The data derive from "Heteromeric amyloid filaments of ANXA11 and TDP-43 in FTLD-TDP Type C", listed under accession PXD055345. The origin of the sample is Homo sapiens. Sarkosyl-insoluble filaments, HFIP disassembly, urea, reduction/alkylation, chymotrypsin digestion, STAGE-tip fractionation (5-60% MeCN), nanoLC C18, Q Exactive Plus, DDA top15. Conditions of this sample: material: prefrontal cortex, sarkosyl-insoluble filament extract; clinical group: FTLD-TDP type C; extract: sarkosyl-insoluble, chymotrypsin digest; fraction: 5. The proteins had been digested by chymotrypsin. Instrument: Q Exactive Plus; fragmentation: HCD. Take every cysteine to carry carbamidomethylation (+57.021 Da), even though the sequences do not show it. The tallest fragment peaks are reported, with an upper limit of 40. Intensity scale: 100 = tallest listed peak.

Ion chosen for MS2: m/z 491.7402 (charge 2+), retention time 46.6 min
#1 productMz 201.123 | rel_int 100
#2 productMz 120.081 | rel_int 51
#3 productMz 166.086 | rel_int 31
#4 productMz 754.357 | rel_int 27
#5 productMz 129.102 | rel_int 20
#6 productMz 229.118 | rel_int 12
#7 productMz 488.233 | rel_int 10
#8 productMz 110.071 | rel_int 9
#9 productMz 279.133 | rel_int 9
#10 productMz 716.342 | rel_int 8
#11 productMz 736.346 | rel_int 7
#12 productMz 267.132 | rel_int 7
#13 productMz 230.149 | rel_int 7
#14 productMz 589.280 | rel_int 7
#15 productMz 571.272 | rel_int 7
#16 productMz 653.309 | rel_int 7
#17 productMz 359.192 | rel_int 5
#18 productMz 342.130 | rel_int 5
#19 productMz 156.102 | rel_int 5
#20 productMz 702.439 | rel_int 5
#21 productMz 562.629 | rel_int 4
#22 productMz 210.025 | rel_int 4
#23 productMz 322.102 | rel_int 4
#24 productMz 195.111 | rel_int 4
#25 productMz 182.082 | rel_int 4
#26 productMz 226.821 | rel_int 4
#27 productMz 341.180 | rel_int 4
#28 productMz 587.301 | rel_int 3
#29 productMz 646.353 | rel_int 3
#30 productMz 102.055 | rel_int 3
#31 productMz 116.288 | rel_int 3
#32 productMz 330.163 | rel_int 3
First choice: DITKEETF
Conf.: secure, 99%
Also possible: n/a
Modified residues: none | Chemical formula: C43H67N9O17 | Intensity explained: 75% | Bond coverage: 5 of 7 | Protein match: Ras-related protein Rab-22A (RAB22A, Q9UL26) | Protein positions: 86-93
Interpreted peaks:
- y1, 166.086
- y2, 267.132
- y5, 653.309
- y6, 754.357
- b2, 229.118
- b3, 330.163
- b5, 587.301
- b6, 716.342
- y6-H2O, 736.346
- a2, 201.123
- int. TK, 230.149
- int. TKE-H2O, 341.180
- int. TKE, 359.192
- int. TKEE, 488.233
- Imm-E, 102.055
- Imm-F, 120.081